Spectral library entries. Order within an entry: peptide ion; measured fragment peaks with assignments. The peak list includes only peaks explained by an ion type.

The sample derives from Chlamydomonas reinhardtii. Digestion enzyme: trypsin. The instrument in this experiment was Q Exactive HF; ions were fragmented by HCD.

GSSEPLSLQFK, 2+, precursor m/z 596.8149
-----
101.071 = 6 Imm-Q
102.055 = 17 Imm-E
117.066 = 11 a2
120.081 = 8 Imm-F
129.102 = 12 y1-H2O
130.087 = 9 y1-NH3
145.061 = 16 b2
147.113 = 16 y1
183.149 = 25 internal PL-CO
189.087 = 17 internal SE-CO
199.071 = 34 internal SE-H2O
201.123 = 6 internal LS
211.144 = 13 internal PL
214.082 = 43 b3-H2O
217.082 = 23 internal SE
232.092 = 7 b3
242.150 = 11 internal LQ
280.165 = 7 internal PLS-H2O
294.181 = 18 y2
298.176 = 15 internal PLS
329.183 = 7 internal SLQ
343.125 = 16 b4-H2O
404.228 = 7 y3-H2O
405.213 = 14 y3-NH3
416.750 = 41 y7^2+
422.239 = 13 y3
535.325 = 12 y4
539.317 = 14 internal PLSLQ
622.356 = 40 y5
686.390 = 8 internal PLSLQF
735.440 = 27 y6
832.492 = 100 y7
-----
Posterior probability: 99%

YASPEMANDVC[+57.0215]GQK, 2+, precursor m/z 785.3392
-----
129.102 = 56 y1-H2O
130.087 = 35 y1-NH3
136.076 = 98 Imm-Y
147.113 = 52 y1
207.113 = 100 a2
235.108 = 95 b2
332.194 = 36 y3
492.222 = 48 y4
591.292 = 48 y5
820.360 = 27 y7
891.396 = 47 y8
1022.432 = 49 y9
1023.431 = 50 y9 M+1
1248.526 = 35 y11
1249.535 = 41 y11 M+1
-----
Posterior probability: 99%